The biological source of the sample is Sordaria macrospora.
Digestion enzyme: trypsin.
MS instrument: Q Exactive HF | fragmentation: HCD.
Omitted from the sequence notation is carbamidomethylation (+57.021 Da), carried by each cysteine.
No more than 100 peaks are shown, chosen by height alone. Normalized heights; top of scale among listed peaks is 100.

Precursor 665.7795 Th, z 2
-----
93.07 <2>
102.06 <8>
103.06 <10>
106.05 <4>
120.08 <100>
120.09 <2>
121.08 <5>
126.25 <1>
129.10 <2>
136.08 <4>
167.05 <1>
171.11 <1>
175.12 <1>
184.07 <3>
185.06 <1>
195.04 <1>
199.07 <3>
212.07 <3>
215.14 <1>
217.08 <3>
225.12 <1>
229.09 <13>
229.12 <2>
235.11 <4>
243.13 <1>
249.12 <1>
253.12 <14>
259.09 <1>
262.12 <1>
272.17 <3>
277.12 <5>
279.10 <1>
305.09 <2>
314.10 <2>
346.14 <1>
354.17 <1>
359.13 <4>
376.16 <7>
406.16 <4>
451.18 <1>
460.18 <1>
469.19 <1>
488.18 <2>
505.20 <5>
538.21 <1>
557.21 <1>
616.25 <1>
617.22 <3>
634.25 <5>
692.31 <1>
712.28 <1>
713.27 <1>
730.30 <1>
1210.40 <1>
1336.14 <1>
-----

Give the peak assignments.
| m/z | ion |
|---|---|
| 106.05 | y_1 +S |
| 253.12 | y_2 +F |
| 469.19 | y_4 +SE |
| 229.09 | b_2 +NN |
| 376.16 | b_3 +F |
| 505.20 | b_4 +E |
| 634.25 | b_5 +E |
| 235.11 | y_2-H2O |
| 451.18 | y_4-H2O |
| 212.07 | b_2-NH3 |
| 359.13 | b_3-NH3 |
| 488.18 | b_4-NH3 |
| 617.22 | b_5-NH3 |
| 730.30 | b_6-NH3 |
| 199.07 | internal-SE-H2O |
| 215.14 | internal-EL-CO |
| 217.08 | internal-SE |
| 225.12 | internal-EL-H2O |
| 229.12 | internal-LD |
| 243.13 | internal-EL |
| 249.12 | internal-FE-CO |
| 259.09 | internal-EE |
| 262.12 | internal-NF |
| 277.12 | internal-FE |
| 406.16 | internal-FEE |
| 102.06 | E immonium |
| 120.08 | F immonium |
| 121.08 | F immonium 13C |

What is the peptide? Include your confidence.
#1 NNFEELDSEFS (confident, 99%)

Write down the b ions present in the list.
b2, b3, b4 and b5.

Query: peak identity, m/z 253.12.
Peak at m/z 253.12, assigned y_2: the last 2 residues (FS), charge 1+.

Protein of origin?
Vesicular-fusion protein SEC17 (SMACR_02395, A0A8S8ZJ07), residues 282 to 292.